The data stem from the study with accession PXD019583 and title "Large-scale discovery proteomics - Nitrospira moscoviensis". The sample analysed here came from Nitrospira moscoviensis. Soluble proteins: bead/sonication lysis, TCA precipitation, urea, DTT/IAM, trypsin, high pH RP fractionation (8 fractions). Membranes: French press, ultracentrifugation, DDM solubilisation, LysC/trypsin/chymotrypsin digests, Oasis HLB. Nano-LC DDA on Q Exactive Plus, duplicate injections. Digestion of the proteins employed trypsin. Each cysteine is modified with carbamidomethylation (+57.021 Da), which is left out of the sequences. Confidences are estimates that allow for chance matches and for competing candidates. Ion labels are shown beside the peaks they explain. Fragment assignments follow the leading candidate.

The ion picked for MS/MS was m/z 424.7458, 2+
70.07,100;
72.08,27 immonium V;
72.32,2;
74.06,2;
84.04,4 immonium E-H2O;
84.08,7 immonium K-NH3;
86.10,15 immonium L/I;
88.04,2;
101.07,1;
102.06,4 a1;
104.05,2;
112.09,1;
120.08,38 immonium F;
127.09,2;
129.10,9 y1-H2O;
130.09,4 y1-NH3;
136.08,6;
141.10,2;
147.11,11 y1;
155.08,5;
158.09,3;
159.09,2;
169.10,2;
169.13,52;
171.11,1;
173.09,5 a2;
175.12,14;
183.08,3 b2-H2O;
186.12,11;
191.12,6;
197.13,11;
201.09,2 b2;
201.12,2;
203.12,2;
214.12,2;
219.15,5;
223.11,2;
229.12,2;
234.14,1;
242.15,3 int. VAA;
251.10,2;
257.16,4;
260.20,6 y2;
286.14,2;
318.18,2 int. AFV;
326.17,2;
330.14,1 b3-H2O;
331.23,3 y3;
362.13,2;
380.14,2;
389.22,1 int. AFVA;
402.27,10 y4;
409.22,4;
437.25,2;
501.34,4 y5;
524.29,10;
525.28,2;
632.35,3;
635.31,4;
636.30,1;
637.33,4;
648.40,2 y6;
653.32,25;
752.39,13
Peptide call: EAFVAALK
Probability: 0.99
Modified residues: none; Molecular formula: C40H65N9O11; Precursor error: -3.9 ppm; Share of listed intensity explained: 33%; Backbone bonds with an ion: 6 of 7; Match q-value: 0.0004; From protein: histidine kinase (NITMOv2_0153, A0A0K2G6M1); Residues: 40-47; Protein's organism: Nitrospira moscoviensis